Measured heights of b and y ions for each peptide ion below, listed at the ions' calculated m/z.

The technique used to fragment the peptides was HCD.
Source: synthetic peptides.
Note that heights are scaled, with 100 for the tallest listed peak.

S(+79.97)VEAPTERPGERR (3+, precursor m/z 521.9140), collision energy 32
1. 166.114 2 "y(2)²⁺"
2. 175.119 18 "y(1)"
3. 267.074 3 "b(2)"
4. 307.672 1 "y(5)²⁺"
5. 331.220 3 "y(2)"
6. 385.723 5 "y(6)²⁺"
7. 396.117 4 "b(3)"
8. 450.244 1 "y(7)²⁺"
9. 500.768 5 "y(8)²⁺"
10. 549.294 100 "y(9)²⁺"
11. 584.813 82 "y(10)²⁺"
12. 614.337 2 "y(5)"
13. 649.334 75 "y(11)²⁺"
14. 698.868 8 "y(12)²⁺"

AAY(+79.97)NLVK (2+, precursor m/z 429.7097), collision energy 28
1. 143.081 27 "b(2)"
2. 147.113 47 "y(1)"
3. 246.181 24 "y(2)"
4. 359.265 9 "y(3)"
5. 386.111 10 "b(3)"
6. 394.191 32 "y(6)²⁺"
7. 473.308 15 "y(4)"
8. 500.154 27 "b(4)"
9. 613.238 33 "b(5)"
10. 712.307 1 "b(6)"
11. 716.338 100 "y(5)"
12. 787.375 77 "y(6)"

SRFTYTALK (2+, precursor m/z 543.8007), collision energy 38
1. 147.113 75 "y(1)"
2. 244.140 8 "b(2)"
3. 260.197 27 "y(2)"
4. 328.164 2 "b(5)²⁺"
5. 331.234 7 "y(3)"
6. 378.687 6 "b(6)²⁺"
7. 391.209 6 "b(3)"
8. 414.206 2 "b(7)²⁺"
9. 432.282 4 "y(4)"
10. 492.257 17 "b(4)"
11. 595.345 3 "y(5)"
12. 655.320 30 "b(5)"
13. 696.393 3 "y(6)"
14. 756.367 58 "b(6)"
15. 827.405 100 "b(7)"
16. 843.461 4 "y(7)"
17. 940.489 12 "b(8)"

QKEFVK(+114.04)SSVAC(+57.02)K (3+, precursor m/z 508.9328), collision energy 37
1. 147.113 22 "y(1)"
2. 257.161 4 "b(2)"
3. 307.143 73 "y(2)"
4. 378.181 63 "y(3)"
5. 386.203 7 "b(3)"
6. 447.229 4 "y(7)²⁺"
7. 477.249 29 "y(4)"
8. 496.763 2 "y(8)²⁺"
9. 533.272 6 "b(4)"
10. 564.281 51 "y(5)"
11. 570.298 4 "y(9)²⁺"
12. 632.340 13 "b(5)"
13. 651.313 100 "y(6)"
14. 893.451 9 "y(7)"
15. 992.519 2 "y(8)"

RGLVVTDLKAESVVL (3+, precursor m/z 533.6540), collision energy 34
1. 132.102 100 "y(1)"
2. 231.170 42 "y(2)"
3. 313.703 1 "b(6)²⁺"
4. 327.214 5 "b(3)"
5. 371.216 1 "b(7)²⁺"
6. 426.282 26 "b(4)"
7. 427.758 3 "b(8)²⁺"
8. 487.282 2 "y(9)²⁺"
9. 491.806 4 "b(9)²⁺"
10. 525.351 32 "b(5)"
11. 527.324 25 "b(10)²⁺"
12. 591.846 21 "b(11)²⁺"
13. 617.350 3 "y(6)"
14. 635.362 21 "b(12)²⁺"
15. 684.896 12 "b(13)²⁺"
16. 734.430 2 "b(14)²⁺"
17. 741.425 76 "b(7)"
18. 854.509 69 "b(8)"
19. 982.604 17 "b(9)"
20. 1053.641 6 "b(10)"
21. 1182.684 5 "b(11)"

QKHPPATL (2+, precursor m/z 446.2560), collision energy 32
1. 132.102 62 "y(1)"
2. 233.150 58 "y(2)"
3. 257.161 6 "b(2)"
4. 380.709 8 "b(7)²⁺"
5. 394.220 20 "b(3)"
6. 401.239 20 "y(4)"
7. 498.292 100 "y(5)"
8. 635.351 11 "y(6)"
9. 659.362 11 "b(6)"
10. 760.410 7 "b(7)"

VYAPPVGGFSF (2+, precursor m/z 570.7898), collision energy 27
1. 166.086 100 "y(1)"
2. 253.118 51 "y(2)"
3. 263.139 80 "b(2)"
4. 334.176 24 "b(3)"
5. 514.230 8 "y(5)"
6. 627.350 9 "b(6)"
7. 710.351 7 "y(7)"
8. 741.393 19 "b(8)"
9. 807.404 89 "y(8)"
10. 878.441 9 "y(9)"
11. 888.461 14 "b(9)"